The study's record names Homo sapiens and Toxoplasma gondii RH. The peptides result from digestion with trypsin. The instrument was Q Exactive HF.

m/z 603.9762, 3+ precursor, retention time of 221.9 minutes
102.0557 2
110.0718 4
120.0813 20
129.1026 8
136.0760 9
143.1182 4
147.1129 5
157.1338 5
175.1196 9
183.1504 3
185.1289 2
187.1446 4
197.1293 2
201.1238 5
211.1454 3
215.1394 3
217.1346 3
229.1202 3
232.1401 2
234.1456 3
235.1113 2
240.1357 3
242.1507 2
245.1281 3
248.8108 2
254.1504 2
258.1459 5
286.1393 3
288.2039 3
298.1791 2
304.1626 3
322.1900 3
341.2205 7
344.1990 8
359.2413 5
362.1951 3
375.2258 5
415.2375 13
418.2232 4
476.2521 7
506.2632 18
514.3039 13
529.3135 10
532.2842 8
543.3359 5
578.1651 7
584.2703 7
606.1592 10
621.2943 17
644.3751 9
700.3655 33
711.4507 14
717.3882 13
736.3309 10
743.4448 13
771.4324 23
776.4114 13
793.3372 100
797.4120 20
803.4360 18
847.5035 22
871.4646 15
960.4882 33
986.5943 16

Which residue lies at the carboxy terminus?
K (lysine).

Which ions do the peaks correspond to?
y1 at 147.1129, y3 at 375.2258, y4 at 506.2632, y5 at 621.2943, y6 at 736.3309, y7 at 793.3372, b2 at 197.1293, b3 at 344.1990, b5 at 514.3039, b8 at 771.4324, y1-H2O at 129.1026, y2-H2O at 258.1459, a8 at 743.4448, internal PFVA at 415.2375, immonium E at 102.0557, immonium F at 120.0813

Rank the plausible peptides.
VPFVAISGFVGDN(deam)MVEK
ID confidence: confident
Not ruled out: none close

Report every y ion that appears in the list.
y1, y3, y4, y5, y6 and y7.

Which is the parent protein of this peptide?
Elongation factor 1-alpha (BN1205_013060, A0A0F7US18, Toxoplasma gondii), residues 186 to 202.

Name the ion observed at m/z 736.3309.
At m/z 736.3309: y6, corresponding to the last 6 residues (DNMVEK), charge 1+.